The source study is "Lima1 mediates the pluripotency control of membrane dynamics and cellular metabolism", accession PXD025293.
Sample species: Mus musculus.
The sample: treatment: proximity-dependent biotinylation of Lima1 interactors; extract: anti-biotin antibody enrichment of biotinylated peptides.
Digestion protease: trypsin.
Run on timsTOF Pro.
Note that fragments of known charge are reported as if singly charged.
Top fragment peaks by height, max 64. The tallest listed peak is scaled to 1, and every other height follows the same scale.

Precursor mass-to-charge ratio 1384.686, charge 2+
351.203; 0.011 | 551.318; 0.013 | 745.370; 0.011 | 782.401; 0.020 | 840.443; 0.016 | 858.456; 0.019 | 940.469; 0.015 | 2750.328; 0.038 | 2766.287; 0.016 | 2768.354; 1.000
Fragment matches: 351.20 y3 +FGK; 551.32 y5 +SL; 782.40 y8 +GSS; 940.47 y10 +SA; 745.37 b8; 858.46 b9 +L; 840.44 b9-H2O; 2768.35 prec
Peptide: IESSALGSLSSGSLTGFSFSAGSSSLFGK [low]